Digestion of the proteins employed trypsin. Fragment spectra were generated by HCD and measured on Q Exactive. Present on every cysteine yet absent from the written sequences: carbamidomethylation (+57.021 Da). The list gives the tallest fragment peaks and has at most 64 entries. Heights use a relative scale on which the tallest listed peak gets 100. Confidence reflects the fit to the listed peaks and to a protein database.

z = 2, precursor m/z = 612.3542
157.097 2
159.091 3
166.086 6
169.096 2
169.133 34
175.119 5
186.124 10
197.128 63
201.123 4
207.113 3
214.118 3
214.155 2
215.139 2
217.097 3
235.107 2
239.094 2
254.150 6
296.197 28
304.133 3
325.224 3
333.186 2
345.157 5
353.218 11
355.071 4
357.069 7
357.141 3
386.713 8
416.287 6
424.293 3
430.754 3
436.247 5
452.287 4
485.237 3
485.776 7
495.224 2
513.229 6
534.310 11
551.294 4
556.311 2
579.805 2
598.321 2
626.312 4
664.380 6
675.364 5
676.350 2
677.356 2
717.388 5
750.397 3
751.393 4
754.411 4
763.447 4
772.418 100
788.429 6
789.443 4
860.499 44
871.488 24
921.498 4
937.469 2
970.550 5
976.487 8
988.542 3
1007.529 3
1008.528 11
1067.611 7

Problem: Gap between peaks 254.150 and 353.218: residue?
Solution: Peak-to-peak difference 99.068; matches valine (V), residue mass 99.068.

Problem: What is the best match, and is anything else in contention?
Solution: GVPVVPGSDGVLK
P(correct): 99%

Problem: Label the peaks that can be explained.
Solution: 157.097 -> b2 | 254.150 -> b3 | 296.197 -> internal VPV | 325.224 -> a4 | 353.218 -> b4 | 357.141 -> internal PGSD | 386.713 -> y8²⁺ | 416.287 -> y4 | 424.293 -> a5 | 436.247 -> y9²⁺ | 452.287 -> b5 | 485.776 -> y10²⁺ | 513.229 -> internal PGSDGV | 534.310 -> y11²⁺ | 675.364 -> y7 | 754.411 -> y8-H2O | 772.418 -> y8 | 871.488 -> y9 | 970.550 -> y10 | 1067.611 -> y11